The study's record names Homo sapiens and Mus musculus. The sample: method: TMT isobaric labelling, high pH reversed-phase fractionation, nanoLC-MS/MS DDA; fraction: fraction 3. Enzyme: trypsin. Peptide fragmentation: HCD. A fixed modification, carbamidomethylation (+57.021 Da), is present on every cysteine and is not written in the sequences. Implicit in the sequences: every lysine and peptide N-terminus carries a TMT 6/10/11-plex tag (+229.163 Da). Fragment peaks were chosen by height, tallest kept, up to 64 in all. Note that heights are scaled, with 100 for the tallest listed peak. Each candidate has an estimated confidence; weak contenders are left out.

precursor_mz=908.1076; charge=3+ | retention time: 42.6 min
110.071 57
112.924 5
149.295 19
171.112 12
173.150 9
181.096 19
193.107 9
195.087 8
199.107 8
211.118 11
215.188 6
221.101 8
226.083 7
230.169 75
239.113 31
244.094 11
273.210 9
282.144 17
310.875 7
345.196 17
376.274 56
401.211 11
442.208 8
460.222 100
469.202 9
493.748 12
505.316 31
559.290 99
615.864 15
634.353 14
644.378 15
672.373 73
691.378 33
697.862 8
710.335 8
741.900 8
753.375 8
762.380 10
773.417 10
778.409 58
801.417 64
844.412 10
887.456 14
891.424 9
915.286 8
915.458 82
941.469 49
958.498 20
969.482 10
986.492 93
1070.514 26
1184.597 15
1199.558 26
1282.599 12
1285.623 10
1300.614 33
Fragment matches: 376.27 y1 | 505.32 y2 | 634.35 y3 | 691.38 y4 | 778.41 y5 | 941.47 y6 | 1070.51 y7 | 1199.56 y8 | 1300.61 y9 | 345.20 b1 | 460.22 b2 | 559.29 b3 | 672.37 b4 | 801.42 b5 | 915.46 b6 | 986.49 b7 | 1184.60 b9 | 762.38 b12^2 | 891.42 b14^2 | 1282.60 y9-H2O | 710.34 y10-H2O^2 | 442.21 b2-H2O | 753.38 b12-H2O^2 | 644.38 a4 | 773.42 a5 | 958.50 a7 | 171.11 int PT-CO | 181.10 int PT-H2O | 199.11 int PT | 211.12 int TH-CO | 221.10 int TH-H2O | 226.08 int EN-H2O | 239.11 int TH | 244.09 int EN | 469.20 int THTE | 110.07 imm. H | 230.17 intact tag
Candidates, best first:
  DDVIENAPTTHTEEYSGEEK: 0.99
Precursor error: -0.5 ppm; Explained intensity: 86%; Bond coverage: 17 of 19; Protein match: Protein arginine N-methyltransferase 5 (Prmt5, A0A0R4J049); Residues: 165-184; Protein's organism: Mus musculus; Neutral mass: 2721.301 Da